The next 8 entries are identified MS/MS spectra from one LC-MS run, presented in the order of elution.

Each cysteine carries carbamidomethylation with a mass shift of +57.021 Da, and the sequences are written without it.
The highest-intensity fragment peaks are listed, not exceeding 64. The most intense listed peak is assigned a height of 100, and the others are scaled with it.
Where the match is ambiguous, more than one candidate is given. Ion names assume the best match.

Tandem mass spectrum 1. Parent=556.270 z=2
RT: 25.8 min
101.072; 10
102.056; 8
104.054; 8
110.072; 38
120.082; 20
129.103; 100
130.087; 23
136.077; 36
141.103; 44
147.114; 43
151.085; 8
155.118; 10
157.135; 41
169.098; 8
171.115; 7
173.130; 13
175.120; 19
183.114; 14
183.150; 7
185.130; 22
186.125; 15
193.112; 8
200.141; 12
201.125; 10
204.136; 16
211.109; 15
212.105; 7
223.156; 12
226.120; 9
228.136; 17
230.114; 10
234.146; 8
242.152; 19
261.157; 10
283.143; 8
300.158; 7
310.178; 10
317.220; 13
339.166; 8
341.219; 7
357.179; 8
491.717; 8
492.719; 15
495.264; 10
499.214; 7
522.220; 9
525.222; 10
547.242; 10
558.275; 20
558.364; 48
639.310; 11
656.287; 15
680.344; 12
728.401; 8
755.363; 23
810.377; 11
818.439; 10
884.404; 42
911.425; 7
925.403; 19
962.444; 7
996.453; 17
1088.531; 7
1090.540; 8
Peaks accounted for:
m/z 147.114: y1
m/z 261.157: y2
m/z 495.264: y4
m/z 639.310: y6
m/z 810.377: y8
m/z 925.403: y9
m/z 996.453: y10
m/z 185.130: b2
m/z 300.158: b3
m/z 357.179: b4
m/z 129.103: y1-H2O
m/z 130.087: y1-NH3
m/z 339.166: b4-H2O
m/z 157.135: a2
m/z 120.082: imm F
Assignment: LADGNGSSFNK at M+2
Confidence in the match: confident
Share of listed intensity explained: 34%
Protein match: Exocyst complex component Sec8 (SEC8, A0A1D8PPF9)

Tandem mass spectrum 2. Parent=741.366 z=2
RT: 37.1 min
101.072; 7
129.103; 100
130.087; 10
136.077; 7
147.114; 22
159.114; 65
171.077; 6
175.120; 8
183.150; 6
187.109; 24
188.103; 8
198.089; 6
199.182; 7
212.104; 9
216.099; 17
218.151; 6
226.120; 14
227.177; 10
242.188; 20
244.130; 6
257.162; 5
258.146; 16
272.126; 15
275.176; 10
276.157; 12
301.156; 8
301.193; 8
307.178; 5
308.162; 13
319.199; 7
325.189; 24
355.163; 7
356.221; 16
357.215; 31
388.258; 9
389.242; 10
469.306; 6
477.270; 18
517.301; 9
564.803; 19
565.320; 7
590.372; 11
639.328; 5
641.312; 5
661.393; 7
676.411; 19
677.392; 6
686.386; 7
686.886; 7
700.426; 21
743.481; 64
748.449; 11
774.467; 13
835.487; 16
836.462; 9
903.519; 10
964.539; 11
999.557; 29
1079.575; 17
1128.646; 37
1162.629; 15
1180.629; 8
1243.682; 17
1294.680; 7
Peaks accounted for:
m/z 147.114: y1
m/z 218.151: y2
m/z 319.199: y3
m/z 477.270: y5
m/z 661.393: y7
m/z 187.109: b2
m/z 301.156: b3
m/z 129.103: y1-H2O
m/z 130.087: y1-NH3
m/z 159.114: a2
Assignment: SVNTDESSALGTTAK at M+1
Confidence in the match: probable
Share of listed intensity explained: 28%
Protein match: Hsp70 family chaperone (LHS1, A0A1D8PGU0)

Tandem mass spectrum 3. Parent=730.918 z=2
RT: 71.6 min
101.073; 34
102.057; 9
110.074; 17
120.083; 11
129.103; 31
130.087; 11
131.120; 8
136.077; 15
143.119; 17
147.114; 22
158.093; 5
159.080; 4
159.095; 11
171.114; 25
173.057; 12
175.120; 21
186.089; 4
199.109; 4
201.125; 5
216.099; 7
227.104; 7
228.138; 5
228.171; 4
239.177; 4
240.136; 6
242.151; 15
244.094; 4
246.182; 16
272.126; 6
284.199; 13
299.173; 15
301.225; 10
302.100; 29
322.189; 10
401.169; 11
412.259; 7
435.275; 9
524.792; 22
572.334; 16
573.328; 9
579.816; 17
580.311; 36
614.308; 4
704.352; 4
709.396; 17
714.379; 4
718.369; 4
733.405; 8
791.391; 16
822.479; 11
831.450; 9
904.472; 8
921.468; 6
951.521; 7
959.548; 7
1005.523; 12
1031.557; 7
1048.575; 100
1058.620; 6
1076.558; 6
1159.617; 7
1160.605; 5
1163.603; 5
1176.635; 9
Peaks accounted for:
m/z 175.120: y1
m/z 322.189: y2
m/z 435.275: y3
m/z 572.334: y4
m/z 709.396: y5
m/z 822.479: y6
m/z 951.521: y7
m/z 1048.575: y8
m/z 524.792: y8++
m/z 1176.635: y9
m/z 171.114: b2
m/z 284.199: b3
m/z 412.259: b4
m/z 158.093: y1-NH3
m/z 1031.557: y8-NH3
m/z 1159.617: y9-NH3
m/z 579.816: y9-H2O++
m/z 580.311: y9-NH3++
m/z 143.119: a2
m/z 199.109: internal PE-CO
m/z 227.104: internal PE
m/z 242.151: internal IQ
m/z 299.173: internal GIQ
m/z 614.308: internal PEIHH
m/z 110.074: imm H
m/z 120.083: imm F
Assignment: IGIQPEIHHIFR at M+1
Confidence in the match: confident
Share of listed intensity explained: 54%
Protein match: Dolichyl-diphosphooligosaccharide--protein glycosyltransferase subunit delta (CAALFM_C103600WA, Q5AHZ2)

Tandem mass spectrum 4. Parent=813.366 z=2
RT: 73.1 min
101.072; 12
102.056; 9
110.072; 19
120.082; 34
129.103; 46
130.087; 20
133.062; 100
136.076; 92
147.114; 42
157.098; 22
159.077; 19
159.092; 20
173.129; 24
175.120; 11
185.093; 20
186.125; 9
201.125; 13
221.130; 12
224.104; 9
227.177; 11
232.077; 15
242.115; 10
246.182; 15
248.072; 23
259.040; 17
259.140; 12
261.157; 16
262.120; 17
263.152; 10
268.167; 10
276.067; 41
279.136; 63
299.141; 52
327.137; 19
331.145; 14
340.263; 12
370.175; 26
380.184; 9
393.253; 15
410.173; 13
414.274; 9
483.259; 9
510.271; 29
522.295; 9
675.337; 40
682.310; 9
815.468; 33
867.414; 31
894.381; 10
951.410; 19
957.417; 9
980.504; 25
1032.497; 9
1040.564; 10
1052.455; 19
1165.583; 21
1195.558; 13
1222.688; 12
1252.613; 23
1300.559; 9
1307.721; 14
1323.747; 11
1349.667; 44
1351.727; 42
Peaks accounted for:
m/z 147.114: y1
m/z 246.182: y2
m/z 393.253: y3
m/z 522.295: y4
m/z 867.414: y7
m/z 980.504: y8
m/z 1165.583: y10
m/z 1252.613: y11
m/z 1349.667: y12
m/z 675.337: y12++
m/z 276.067: b2
m/z 129.103: y1-H2O
m/z 130.087: y1-NH3
m/z 248.072: a2
m/z 224.104: internal PSG-H2O
m/z 242.115: internal PSG
m/z 370.175: internal PSGQ
m/z 483.259: internal PSGQL
m/z 101.072: imm Q
m/z 102.056: imm E
m/z 120.082: imm F
Assignment: DCPSGQLSEEEFVK at M+1
Confidence in the match: confident
Share of listed intensity explained: 36%
Protein match: Calcium-binding protein NCS-1 (CAALFM_C108680CA, A0A1D8PEF8)

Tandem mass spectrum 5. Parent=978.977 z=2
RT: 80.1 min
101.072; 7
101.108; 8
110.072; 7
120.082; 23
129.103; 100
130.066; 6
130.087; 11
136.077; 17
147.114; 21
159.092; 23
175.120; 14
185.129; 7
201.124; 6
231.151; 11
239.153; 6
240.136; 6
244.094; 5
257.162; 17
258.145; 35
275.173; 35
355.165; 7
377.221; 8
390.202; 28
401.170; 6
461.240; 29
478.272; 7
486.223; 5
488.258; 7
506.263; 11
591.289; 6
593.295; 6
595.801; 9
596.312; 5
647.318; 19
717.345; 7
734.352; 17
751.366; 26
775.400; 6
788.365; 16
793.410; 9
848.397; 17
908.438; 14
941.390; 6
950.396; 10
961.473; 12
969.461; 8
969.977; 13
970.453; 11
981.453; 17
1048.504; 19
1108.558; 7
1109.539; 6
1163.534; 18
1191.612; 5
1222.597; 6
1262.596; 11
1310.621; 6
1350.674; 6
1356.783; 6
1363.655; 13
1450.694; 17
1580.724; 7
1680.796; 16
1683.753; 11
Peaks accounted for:
m/z 147.114: y1
m/z 275.173: y2
m/z 390.202: y3
m/z 461.240: y4
m/z 647.318: y5
m/z 734.352: y6
m/z 848.397: y7
m/z 961.473: y8
m/z 1048.504: y9
m/z 1163.534: y10
m/z 1262.596: y11
m/z 1363.655: y12
m/z 1450.694: y13
m/z 1680.796: y15
m/z 377.221: b3
m/z 506.263: b4
m/z 593.295: b5
m/z 793.410: b7
m/z 908.438: b8
m/z 1108.558: b10
m/z 1222.597: b11
m/z 129.103: y1-H2O
m/z 130.087: y1-NH3
m/z 257.162: y2-H2O
m/z 258.145: y2-NH3
m/z 717.345: y13-NH3++
m/z 488.258: b4-H2O
m/z 775.400: b7-H2O
m/z 101.108: a1
m/z 478.272: a4
m/z 969.461: prec-H2O++
m/z 969.977: prec-NH3++
m/z 201.124: internal TV
m/z 244.094: internal DQ
m/z 101.072: imm Q
m/z 120.082: imm F
m/z 159.092: imm W
Assignment: KFTESTVDSLNSWADQK at M+1
Confidence in the match: confident
Share of listed intensity explained: 71%
Protein match: MICOS complex subunit (CAALFM_C105490CA, Q5A2C6)

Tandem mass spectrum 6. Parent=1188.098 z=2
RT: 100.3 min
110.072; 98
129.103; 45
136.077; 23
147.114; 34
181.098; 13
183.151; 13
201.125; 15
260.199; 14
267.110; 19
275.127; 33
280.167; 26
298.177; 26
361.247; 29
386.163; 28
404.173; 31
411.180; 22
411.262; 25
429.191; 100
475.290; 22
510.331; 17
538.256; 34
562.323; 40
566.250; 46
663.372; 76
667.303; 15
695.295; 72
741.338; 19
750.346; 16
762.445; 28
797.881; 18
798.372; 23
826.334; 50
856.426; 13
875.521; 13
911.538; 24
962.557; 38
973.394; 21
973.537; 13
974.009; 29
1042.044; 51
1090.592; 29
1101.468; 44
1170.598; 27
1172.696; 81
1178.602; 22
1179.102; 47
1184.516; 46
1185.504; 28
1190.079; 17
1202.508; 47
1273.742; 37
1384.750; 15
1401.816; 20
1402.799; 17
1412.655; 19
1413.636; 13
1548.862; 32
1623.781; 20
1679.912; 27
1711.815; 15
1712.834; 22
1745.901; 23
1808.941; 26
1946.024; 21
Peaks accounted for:
m/z 147.114: y1
m/z 260.199: y2
m/z 361.247: y3
m/z 475.290: y4
m/z 562.323: y5
m/z 663.372: y6
m/z 762.445: y7
m/z 875.521: y8
m/z 962.557: y9
m/z 1172.696: y11
m/z 1273.742: y12
m/z 1401.816: y13
m/z 1548.862: y14
m/z 1679.912: y15
m/z 1808.941: y16
m/z 1946.024: y17
m/z 1042.044: y18++
m/z 429.191: b3
m/z 566.250: b4
m/z 695.295: b5
m/z 826.334: b6
m/z 973.394: b7
m/z 1101.468: b8
m/z 1202.508: b9
m/z 1412.655: b11
m/z 750.346: b12++
m/z 1711.815: b14
m/z 856.426: b14++
m/z 129.103: y1-H2O
m/z 411.180: b3-H2O
m/z 1184.516: b9-H2O
m/z 741.338: b12-H2O++
m/z 797.881: b13-H2O++
m/z 798.372: b13-NH3++
m/z 538.256: a4
m/z 667.303: a5
m/z 1178.602: prec-H2O++
m/z 1179.102: prec-NH3++
m/z 201.125: internal IS
m/z 267.110: internal HE
m/z 275.127: internal HH
m/z 280.167: internal PIS-H2O
m/z 298.177: internal PIS
m/z 404.173: internal HHE
m/z 411.262: internal PISL
m/z 510.331: internal PISLV
m/z 110.072: imm H
m/z 136.077: imm Y
Assignment: YQHHEMFQTPISLVTSNTIK at M+1
Confidence in the match: confident
Share of listed intensity explained: 83%
Protein match: Small ribosomal subunit protein mS29 (CAALFM_C602370CA, A0A1D8PPW1)

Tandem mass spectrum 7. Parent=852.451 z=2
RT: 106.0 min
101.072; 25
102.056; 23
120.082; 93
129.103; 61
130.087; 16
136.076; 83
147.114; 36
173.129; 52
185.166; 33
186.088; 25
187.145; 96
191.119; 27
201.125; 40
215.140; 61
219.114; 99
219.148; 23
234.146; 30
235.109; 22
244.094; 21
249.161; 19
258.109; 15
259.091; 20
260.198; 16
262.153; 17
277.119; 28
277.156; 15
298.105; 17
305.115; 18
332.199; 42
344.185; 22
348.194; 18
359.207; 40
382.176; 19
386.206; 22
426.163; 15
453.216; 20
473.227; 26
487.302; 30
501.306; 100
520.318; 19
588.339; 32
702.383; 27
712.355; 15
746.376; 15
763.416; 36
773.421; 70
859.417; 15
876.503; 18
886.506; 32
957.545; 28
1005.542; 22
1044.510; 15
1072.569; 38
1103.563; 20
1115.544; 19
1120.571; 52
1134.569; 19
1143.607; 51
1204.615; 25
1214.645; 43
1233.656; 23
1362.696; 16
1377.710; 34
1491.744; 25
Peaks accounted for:
m/z 147.114: y1
m/z 234.146: y2
m/z 1103.563: y10
m/z 1204.615: y11
m/z 201.125: b2
m/z 386.206: b4
m/z 129.103: y1-H2O
m/z 130.087: y1-NH3
m/z 173.129: a2
m/z 102.056: imm E
Assignment: SIANITGLNLDEEVSK at M+1
Confidence in the match: probable
Share of listed intensity explained: 16%
Protein match: MICOS complex subunit (CAALFM_C105490CA, Q5A2C6)

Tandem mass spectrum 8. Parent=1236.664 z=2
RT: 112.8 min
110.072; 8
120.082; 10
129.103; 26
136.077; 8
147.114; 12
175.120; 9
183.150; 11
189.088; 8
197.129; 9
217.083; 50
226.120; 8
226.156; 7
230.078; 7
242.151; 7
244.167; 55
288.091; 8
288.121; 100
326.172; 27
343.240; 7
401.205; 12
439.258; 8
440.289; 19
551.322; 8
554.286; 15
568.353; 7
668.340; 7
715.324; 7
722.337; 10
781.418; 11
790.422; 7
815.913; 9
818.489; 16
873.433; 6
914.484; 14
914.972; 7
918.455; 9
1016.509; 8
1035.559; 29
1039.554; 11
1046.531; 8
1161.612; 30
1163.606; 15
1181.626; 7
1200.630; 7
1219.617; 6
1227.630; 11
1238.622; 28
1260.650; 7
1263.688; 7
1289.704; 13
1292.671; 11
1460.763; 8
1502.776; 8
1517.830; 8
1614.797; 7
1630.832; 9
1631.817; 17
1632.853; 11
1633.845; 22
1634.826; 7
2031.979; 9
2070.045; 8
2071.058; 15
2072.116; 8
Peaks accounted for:
m/z 147.114: y1
m/z 244.167: y2
m/z 343.240: y3
m/z 440.289: y4
m/z 568.353: y5
m/z 818.489: y7
m/z 1161.612: y10
m/z 1289.704: y11
m/z 1035.559: y18++
m/z 217.083: b2
m/z 288.121: b3
m/z 401.205: b4
m/z 1181.626: b11
m/z 129.103: y1-H2O
m/z 226.156: y2-H2O
m/z 551.322: y5-NH3
m/z 1163.606: b11-H2O
m/z 1292.671: b12-NH3
m/z 1634.826: b15-H2O
m/z 189.088: a2
m/z 197.129: internal PV
m/z 226.120: internal QP
m/z 230.078: internal DN
m/z 242.151: internal LQ
m/z 326.172: internal PLD
m/z 439.258: internal LPLD
m/z 554.286: internal PLDLD
m/z 722.337: internal PMDHLQ
m/z 110.072: imm H
Assignment: SEALPLDLDNIKPMDHLQPVPK at M+2
Confidence in the match: confident
Share of listed intensity explained: 61%
Protein match: Respiratory growth induced protein 1 (RGI1, Q59KG2)

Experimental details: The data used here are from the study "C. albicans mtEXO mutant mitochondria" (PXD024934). The biological source of the sample is Candida albicans. Conditions of this sample: material: isolated mitochondria; extract: FASP trypsin digest. For digestion, trypsin was used. MS/MS on LTQ Orbitrap Elite, fragmentation by HCD.